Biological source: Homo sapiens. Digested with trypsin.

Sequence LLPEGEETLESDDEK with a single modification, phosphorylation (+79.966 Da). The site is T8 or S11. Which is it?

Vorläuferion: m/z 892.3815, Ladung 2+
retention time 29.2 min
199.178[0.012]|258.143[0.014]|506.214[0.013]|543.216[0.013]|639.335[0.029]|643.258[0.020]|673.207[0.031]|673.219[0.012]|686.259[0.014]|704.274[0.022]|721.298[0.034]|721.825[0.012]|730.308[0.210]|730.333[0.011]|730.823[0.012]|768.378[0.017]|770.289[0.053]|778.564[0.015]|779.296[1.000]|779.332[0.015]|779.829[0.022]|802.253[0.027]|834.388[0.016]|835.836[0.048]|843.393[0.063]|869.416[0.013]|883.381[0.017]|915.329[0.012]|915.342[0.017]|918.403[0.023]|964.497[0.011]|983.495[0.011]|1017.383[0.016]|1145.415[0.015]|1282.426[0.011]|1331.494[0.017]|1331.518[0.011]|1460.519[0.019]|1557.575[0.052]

It is on S11, making the peptide LLPEGEETLES(ph)DDEK. A modification at S11 accounts for y5 at 673.207, y6 at 802.253 and b8 at 869.416, whereas one at T8 does not.

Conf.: 99%
Explained peaks:
* 199.178 = a2
* 258.143 = y2-18
* 506.214 = y4
* 639.335 = b6
* 643.258 = internal-PEGEET
* 673.207 = y5
* 704.274 = y6-98
* 730.308 = y13-98^2
* 768.378 = b7
* 770.289 = y13-18^2
* 779.296 = y13^2
* 802.253 = y6
* 835.836 = y14^2
* 843.393 = p-98^2
* 869.416 = b8
* 883.381 = p-18^2
* 915.329 = y7
* 918.403 = y8-98
* 964.497 = b9-18
* 1145.415 = y9
* 1331.494 = y11
* 1460.519 = y12
* 1557.575 = y13